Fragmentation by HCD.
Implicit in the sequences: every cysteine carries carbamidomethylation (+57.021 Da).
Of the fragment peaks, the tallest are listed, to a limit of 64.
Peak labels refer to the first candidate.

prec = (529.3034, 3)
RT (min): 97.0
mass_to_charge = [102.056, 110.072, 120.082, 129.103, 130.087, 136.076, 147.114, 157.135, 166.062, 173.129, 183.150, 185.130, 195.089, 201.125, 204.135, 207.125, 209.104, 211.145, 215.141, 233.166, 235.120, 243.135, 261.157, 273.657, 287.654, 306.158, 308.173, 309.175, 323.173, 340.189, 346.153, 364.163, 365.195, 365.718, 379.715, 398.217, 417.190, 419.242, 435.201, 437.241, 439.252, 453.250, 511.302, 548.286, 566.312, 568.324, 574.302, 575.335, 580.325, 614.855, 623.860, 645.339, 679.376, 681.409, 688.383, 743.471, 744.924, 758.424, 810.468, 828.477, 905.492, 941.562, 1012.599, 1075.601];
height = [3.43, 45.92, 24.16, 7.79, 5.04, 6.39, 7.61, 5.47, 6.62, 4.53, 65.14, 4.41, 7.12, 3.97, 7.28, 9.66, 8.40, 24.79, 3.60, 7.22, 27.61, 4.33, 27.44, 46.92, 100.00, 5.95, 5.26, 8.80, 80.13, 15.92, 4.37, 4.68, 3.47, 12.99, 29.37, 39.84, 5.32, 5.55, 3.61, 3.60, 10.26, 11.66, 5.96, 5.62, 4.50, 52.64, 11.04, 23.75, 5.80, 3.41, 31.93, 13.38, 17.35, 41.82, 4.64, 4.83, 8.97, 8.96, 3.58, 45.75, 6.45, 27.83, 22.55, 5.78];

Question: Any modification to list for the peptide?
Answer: No reportable modification.

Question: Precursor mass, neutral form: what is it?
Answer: The m/z less the proton mass (1.00728), all multiplied by 3, is 1584.888 Da.

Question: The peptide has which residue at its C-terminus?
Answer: K = lysine.

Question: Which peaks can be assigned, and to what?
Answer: 147.11 -> y1+ +K, 204.14 -> y2+ +G, 261.16 -> y3+ +G, 398.22 -> y4+ +H, 511.30 -> y5+ +I, 568.32 -> y6+ +G, 681.41 -> y7+ +L, 828.48 -> y8+ +F, 941.56 -> y9+ +L, 1012.60 -> y10+ +A, 575.34 -> y11++ +H, 623.86 -> y12++ +P, 688.38 -> y13++ +E, 744.92 -> y14++ +I, 211.15 -> b2+ +PI, 340.19 -> b3+ +E, 437.24 -> b4+ +P, 574.30 -> b5+ +H, 287.65 -> b5++, 645.34 -> b6+ +A, 323.17 -> b6++, 758.42 -> b7+ +L, 379.72 -> b7++, 905.49 -> b8+ +F, 453.25 -> b8++, 1075.60 -> b10+ +LG, 129.10 -> y1-H2O+, 130.09 -> y1-NH3+, 679.38 -> y13-H2O++, 183.15 -> a2+, 157.14 -> internal AL-CO, 185.13 -> internal AL, 195.09 -> internal HG, 207.13 -> internal PH-CO, 209.10 -> internal HA, 215.14 -> internal IE-CO, 235.12 -> internal PH, 243.14 -> internal IE, 306.16 -> internal PHA, 308.17 -> internal GIH, 346.15 -> internal EPH-H2O, 364.16 -> internal EPH, 365.20 -> internal GIHG, 419.24 -> internal PHAL, 435.20 -> internal EPHA, 566.31 -> internal PHALF, 102.06 -> Imm-E, 110.07 -> Imm-H, 120.08 -> Imm-F

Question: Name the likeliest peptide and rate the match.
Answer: PIEPHALFLGIHGGK (confidence 99%)

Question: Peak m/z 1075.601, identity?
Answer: m/z 1075.601 is b10+: the first 10 residues (PIEPHALFLG), charge 1+.

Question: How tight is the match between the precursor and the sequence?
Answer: Compared with the calculated m/z (529.2998), the error amounts to +6.8 ppm.

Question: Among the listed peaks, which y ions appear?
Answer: y1, y2, y3, y4, y5, y6, y7, y8, y9, y10, y11, y12, y13 and y14.

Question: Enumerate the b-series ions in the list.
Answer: b2, b3, b4, b5, b6, b7, b8 and b10.